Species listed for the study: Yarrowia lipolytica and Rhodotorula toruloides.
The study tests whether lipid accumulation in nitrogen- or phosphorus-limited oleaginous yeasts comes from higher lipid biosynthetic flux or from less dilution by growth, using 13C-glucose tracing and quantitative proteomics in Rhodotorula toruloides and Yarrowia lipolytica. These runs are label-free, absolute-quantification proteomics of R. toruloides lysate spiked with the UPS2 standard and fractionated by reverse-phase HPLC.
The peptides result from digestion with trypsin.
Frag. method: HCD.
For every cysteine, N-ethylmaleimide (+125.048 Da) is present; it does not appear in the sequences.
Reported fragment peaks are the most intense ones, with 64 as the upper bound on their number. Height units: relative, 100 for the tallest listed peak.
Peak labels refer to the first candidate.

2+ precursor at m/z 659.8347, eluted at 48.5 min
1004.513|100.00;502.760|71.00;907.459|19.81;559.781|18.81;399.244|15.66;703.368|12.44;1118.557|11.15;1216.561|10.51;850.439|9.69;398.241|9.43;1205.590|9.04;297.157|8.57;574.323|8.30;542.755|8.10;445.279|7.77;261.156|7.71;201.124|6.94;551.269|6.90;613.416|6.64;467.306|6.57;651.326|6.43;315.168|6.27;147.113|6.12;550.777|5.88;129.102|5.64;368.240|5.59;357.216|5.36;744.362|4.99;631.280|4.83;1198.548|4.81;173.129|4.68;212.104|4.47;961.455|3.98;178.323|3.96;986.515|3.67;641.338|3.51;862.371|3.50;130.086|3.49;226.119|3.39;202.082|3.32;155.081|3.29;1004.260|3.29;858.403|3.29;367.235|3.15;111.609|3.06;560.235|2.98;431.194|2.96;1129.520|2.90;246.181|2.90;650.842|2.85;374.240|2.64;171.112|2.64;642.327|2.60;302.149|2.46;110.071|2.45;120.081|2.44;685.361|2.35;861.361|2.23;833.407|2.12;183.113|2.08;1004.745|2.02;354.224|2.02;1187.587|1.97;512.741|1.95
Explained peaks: y9+ 1004.51 | y9++ 502.76 | y8+ 907.46 | y10++ 559.78 | y6+ 703.37 | y10+ 1118.56 | y7+ 850.44 | y11+ 1205.59 | b3-H2O+ 297.16 | y5+ 574.32 | y4+ 445.28 | y2+ 261.16 | b2+ 201.12 | y10-NH3++ 551.27 | prec-NH3++ 651.33 | b3+ 315.17 | y1+ 147.11 | y10-H2O++ 550.78 | y1-H2O+ 129.10 | y3-NH3+ 357.22 | int. PGFEEA 631.28 | a2+ 173.13 | int. NP 212.10 | y1-NH3+ 130.09 | int. SN 202.08 | int. PG 155.08 | int. PGFEE 560.24 | int. PGFE 431.19 | prec-H2O++ 650.84 | y3+ 374.24 | F immonium 120.08 | y6-H2O+ 685.36 | y7-NH3+ 833.41 | b2-H2O+ 183.11 | y11-H2O+ 1187.59
Sequences that fit: {"LSNPGFEEALNK": "firm, 99%"}
Elemental formula: C58H91N15O20
Theoretical neutral mass: 1317.6565 Da
Mass error: -1.2 ppm
Backbone bonds with an ion: 11 of 11
From protein: BY PROTMAP: gi|472587808|gb|EMS25304.1| indole-3-acetaldehyde reductase (NADPH) [Rhodosporidium toruloides NP11] gi|647398869|emb|CDR43119.1| RHTO0S07e08504g1_1 [Rhodosporidium toruloides] (FGENESH: predicted gene_7.284, A0A0K3CGF4)
Residues: 206-217
Protein's organism: Rhodotorula toruloides
Order not shown by the fragments: none